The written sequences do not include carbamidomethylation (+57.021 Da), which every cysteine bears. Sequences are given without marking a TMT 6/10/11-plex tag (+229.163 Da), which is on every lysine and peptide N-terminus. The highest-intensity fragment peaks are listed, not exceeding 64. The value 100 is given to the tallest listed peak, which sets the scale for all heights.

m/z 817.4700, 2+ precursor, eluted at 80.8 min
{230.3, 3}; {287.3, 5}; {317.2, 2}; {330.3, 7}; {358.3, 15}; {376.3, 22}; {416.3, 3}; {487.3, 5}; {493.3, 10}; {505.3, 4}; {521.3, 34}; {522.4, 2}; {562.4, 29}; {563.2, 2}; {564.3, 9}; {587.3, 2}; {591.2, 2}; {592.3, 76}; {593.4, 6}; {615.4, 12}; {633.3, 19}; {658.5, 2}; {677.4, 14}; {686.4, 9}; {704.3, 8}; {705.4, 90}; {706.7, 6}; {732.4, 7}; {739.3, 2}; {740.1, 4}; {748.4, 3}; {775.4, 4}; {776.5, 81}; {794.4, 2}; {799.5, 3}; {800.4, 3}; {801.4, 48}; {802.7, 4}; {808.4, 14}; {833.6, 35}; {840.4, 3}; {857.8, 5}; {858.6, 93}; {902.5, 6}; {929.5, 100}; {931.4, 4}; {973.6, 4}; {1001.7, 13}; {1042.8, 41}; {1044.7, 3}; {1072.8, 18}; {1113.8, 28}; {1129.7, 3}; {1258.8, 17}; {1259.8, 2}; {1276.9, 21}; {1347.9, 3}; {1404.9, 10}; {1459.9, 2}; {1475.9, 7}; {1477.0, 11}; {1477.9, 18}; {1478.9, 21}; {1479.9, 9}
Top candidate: GAYAIAGPAAGEK (99%)
Modifications: only the fixed ones
Elemental formula: C68[13C]8H122N16[15N]2O21
Theoretical neutral mass: 1632.9241 Da
Precursor neutral mass: 1632.925 Da
Residues the ladder does not order: none
Fragment annotation:
| m/z | ion |
|---|---|
| 287.3 | b(1) |
| 330.3 | a(2) |
| 358.3 | b(2) |
| 376.3 | y(1) |
| 487.3 | y(2)-H2O |
| 493.3 | a(3) |
| 505.3 | y(2) |
| 521.3 | b(3) |
| 522.4 | b(3) isotope |
| 562.4 | y(3) |
| 563.2 | y(3) isotope |
| 564.3 | a(4) |
| 592.3 | b(4) |
| 593.4 | b(4) isotope |
| 615.4 | y(4)-H2O |
| 633.3 | y(4) |
| 677.4 | a(5) |
| 686.4 | y(5)-H2O |
| 704.3 | y(5) |
| 705.4 | b(5) |
| 748.4 | a(6) |
| 776.5 | b(6) |
| 801.4 | y(6) |
| 808.4 | prec-H2O^2 |
| 833.6 | b(7) |
| 840.4 | y(7)-H2O |
| 858.6 | y(7) |
| 902.5 | a(8) |
| 929.5 | y(8) |
| 973.6 | a(9) |
| 1001.7 | b(9) |
| 1042.8 | y(9) |
| 1044.7 | a(10) |
| 1072.8 | b(10) |
| 1113.8 | y(10) |
| 1129.7 | b(11) |
| 1258.8 | b(12) |
| 1276.9 | y(11) |
| 1347.9 | y(12) |

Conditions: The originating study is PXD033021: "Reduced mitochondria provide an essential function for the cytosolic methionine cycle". The sample was taken from Paratrimastix pyriformis. The protein sample was treated with trypsin for digestion. Spectra were acquired by CID fragmentation; the instrument was Orbitrap Fusion. Fragments were measured at unit resolution, so match them within 0.5 m/z.